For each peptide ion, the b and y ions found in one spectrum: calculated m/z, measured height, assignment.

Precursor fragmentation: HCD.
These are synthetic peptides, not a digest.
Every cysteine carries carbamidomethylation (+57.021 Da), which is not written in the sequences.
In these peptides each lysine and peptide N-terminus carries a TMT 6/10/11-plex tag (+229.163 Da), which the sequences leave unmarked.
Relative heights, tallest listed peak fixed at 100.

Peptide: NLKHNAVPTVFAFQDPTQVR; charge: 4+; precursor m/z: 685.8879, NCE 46
(175.119, 23) "y1"
(274.187, 5) "y2"
(300.677, 4) "y5(2+)"
(317.876, 7) "b4(3+)"
(344.213, 6) "b1"
(355.891, 34) "b5(3+)"
(379.570, 31) "b6(3+)"
(402.246, 4) "y3"
(407.781, 19) "b3(2+)"
(412.592, 7) "b7(3+)"
(457.297, 5) "b2"
(476.311, 30) "b4(2+)"
(503.294, 7) "y4"
(533.332, 63) "b5(2+)"
(568.851, 82) "b6(2+)"
(600.346, 100) "y5"
(618.385, 59) "b7(2+)"
(666.911, 3) "b8(2+)"
(715.373, 8) "y6"
(717.435, 6) "b9(2+)"
(766.969, 1) "b10(2+)"
(814.555, 4) "b3"
(843.432, 5) "y7"
(951.614, 2) "b4"
(990.500, 3) "y8"
(1061.537, 2) "y9"
(1065.657, 3) "b5"
(1136.694, 4) "b6"
(1235.762, 2) "b7"

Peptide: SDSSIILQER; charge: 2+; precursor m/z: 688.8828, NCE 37
(175.119, 84) "y1"
(304.162, 11) "y2"
(317.202, 12) "b1"
(432.229, 55) "b2"
(519.261, 11) "b3"
(545.304, 13) "y4"
(606.293, 56) "b4"
(658.388, 11) "y5"
(719.377, 100) "b5"
(771.472, 6) "y6"
(832.461, 76) "b6"
(858.504, 11) "y7"
(945.545, 95) "b7"
(1060.563, 15) "y9"
(1073.604, 9) "b8"
(1202.647, 16) "b9"

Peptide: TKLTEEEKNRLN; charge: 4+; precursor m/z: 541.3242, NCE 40
(133.061, 40) "y1"
(246.145, 13) "y2"
(331.218, 13) "b1"
(344.742, 60) "b2(2+)"
(401.284, 67) "b3(2+)"
(402.246, 7) "y3"
(437.277, 40) "y5(2+)"
(451.807, 67) "b4(2+)"
(501.798, 53) "y6(2+)"
(516.329, 100) "b5(2+)"
(549.669, 93) "b8(3+)"
(566.320, 20) "y7(2+)"
(580.850, 93) "b6(2+)"
(587.684, 100) "b9(3+)"
(611.360, 27) "y11(3+)"
(630.841, 13) "y8(2+)"
(639.717, 87) "b10(3+)"
(645.371, 100) "b7(2+)"
(681.365, 27) "y9(2+)"
(737.907, 13) "y10(2+)"
(881.022, 13) "b9(2+)"

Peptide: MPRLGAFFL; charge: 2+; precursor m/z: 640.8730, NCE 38
(132.102, 15) "y1"
(279.170, 80) "y2"
(361.211, 91) "b1"
(364.228, 4) "b4(2+)"
(392.739, 10) "b5(2+)"
(428.257, 30) "b6(2+)"
(458.263, 6) "b2"
(501.791, 65) "b7(2+)"
(575.326, 58) "b8(2+)"
(614.365, 6) "b3"
(855.507, 15) "b6"
(920.535, 100) "y8"
(1002.576, 24) "b7"
(1149.644, 6) "b8"

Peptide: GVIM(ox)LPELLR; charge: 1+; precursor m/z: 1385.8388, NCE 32
(175.119, 56) "y1"
(386.260, 49) "b2"
(401.287, 80) "y3"
(499.344, 95) "b3"
(627.382, 100) "y5"
(646.380, 39) "b4"
(740.466, 80) "y6"
(759.464, 76) "b5"
(985.559, 24) "b7"
(1098.643, 41) "b8"
(1211.727, 63) "b9"

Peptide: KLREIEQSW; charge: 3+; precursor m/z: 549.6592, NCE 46
(205.097, 100) "y1"
(292.129, 32) "y2"
(294.218, 18) "b1(2+)"
(350.760, 20) "b2(2+)"
(428.810, 32) "b3(2+)"
(493.332, 55) "b4(2+)"
(549.874, 29) "b5(2+)"
(614.395, 91) "b6(2+)"
(678.424, 18) "b7(2+)"
(700.512, 5) "b2"

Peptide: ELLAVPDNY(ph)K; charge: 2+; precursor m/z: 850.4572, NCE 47
(359.213, 100) "b1"
(376.276, 15) "y1"
(472.297, 70) "b2"
(585.381, 51) "b3"
(619.305, 3) "y2"
(656.418, 28) "b4"
(733.348, 6) "y3"
(755.486, 2) "b5"
(848.375, 1) "y4"
(945.428, 4) "y5"

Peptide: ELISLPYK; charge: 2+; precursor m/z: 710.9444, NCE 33
(359.213, 37) "b1"
(376.276, 23) "y1"
(472.297, 38) "b2"
(539.339, 4) "y2"
(585.381, 37) "b3"
(636.392, 100) "y3"
(672.413, 37) "b4"
(749.476, 14) "y4"
(785.497, 35) "b5"
(836.508, 30) "y5"
(882.550, 1) "b6"
(949.592, 12) "y6"
(1045.613, 2) "b7"
(1062.676, 9) "y7"

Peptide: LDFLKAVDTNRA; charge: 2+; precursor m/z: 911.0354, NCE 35
(343.254, 21) "b1"
(458.281, 49) "b2"
(461.247, 100) "y4"
(552.322, 5) "y8(2+)"
(573.868, 4) "b6(2+)"
(576.274, 11) "y5"
(605.350, 11) "b3"
(608.864, 4) "y9(2+)"
(675.342, 5) "y6"
(680.916, 18) "b8(2+)"
(682.398, 37) "y10(2+)"
(718.434, 11) "b4"
(731.440, 6) "b9(2+)"
(739.912, 8) "y11(2+)"
(746.379, 10) "y7"
(866.512, 17) "b11(2+)"
(1075.692, 10) "b5"
(1103.637, 8) "y8"
(1146.729, 8) "b6"
(1245.797, 6) "b7"
(1360.824, 31) "b8"
(1363.790, 22) "y10"
(1478.816, 13) "y11"

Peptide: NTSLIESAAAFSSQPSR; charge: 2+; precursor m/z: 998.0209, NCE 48
(175.119, 55) "y1"
(262.151, 4) "y2"
(344.213, 87) "b1"
(359.204, 34) "y3"
(445.261, 60) "b2"
(487.262, 14) "y4"
(532.293, 100) "b3"
(574.294, 7) "y5"
(645.377, 89) "b4"
(661.326, 7) "y6"
(758.461, 37) "b5"
(879.432, 3) "y8"
(887.504, 17) "b6"
(950.469, 3) "y9"
(974.536, 10) "b7"
(1045.573, 5) "b8"
(1108.538, 5) "y11"
(1116.610, 4) "b9"
(1237.581, 3) "y12"

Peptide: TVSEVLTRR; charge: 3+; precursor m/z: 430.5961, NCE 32
(175.119, 38) "y1"
(216.638, 3) "y3(2+)"
(273.180, 8) "y4(2+)"
(322.714, 47) "y5(2+)"
(331.218, 13) "b1"
(387.235, 2) "y6(2+)"
(430.286, 28) "b2"
(432.268, 15) "y3"
(480.285, 9) "y8(2+)"
(517.318, 31) "b3"
(545.352, 17) "y4"
(558.335, 21) "b8(2+)"
(644.420, 4) "y5"
(646.361, 100) "b4"
(745.429, 31) "b5"
(773.463, 2) "y6"
(858.513, 5) "b6"
(860.495, 6) "y7"
(959.563, 5) "y8"

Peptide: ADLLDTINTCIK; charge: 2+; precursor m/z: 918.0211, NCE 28
(376.276, 67) "y1"
(416.234, 67) "b2"
(529.318, 33) "b3"
(642.402, 33) "b4"
(757.429, 100) "b5"
(864.481, 33) "y5"
(1078.613, 67) "y7"

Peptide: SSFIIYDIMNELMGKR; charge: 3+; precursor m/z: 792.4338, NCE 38
(175.119, 33) "y1"
(295.203, 2) "y3(2+)"
(317.202, 20) "b1"
(360.723, 3) "y4(2+)"
(404.234, 23) "b2"
(417.265, 24) "y5(2+)"
(481.786, 6) "y6(2+)"
(538.808, 4) "y7(2+)"
(551.303, 65) "b3"
(589.398, 11) "y3"
(604.328, 9) "y8(2+)"
(660.870, 48) "y9(2+)"
(664.387, 100) "b4"
(718.384, 4) "y10(2+)"
(720.439, 13) "y4"
(777.471, 56) "b5"
(799.915, 11) "y11(2+)"
(833.523, 13) "y5"
(856.457, 11) "y12(2+)"
(912.999, 6) "y13(2+)"
(940.534, 10) "b6"
(962.565, 9) "y6"
(986.534, 5) "y14(2+)"
(1030.050, 5) "y15(2+)"
(1055.561, 74) "b7"
(1076.608, 22) "y7"
(1101.091, 9) "b15(2+)"
(1168.645, 14) "b8"
(1207.649, 19) "y8"
(1299.686, 3) "b9"
(1320.733, 14) "y9"
(1413.729, 4) "b10"
(1435.760, 11) "y10"
(1542.771, 3) "b11"
(1598.823, 20) "y11"
(1711.907, 9) "y12"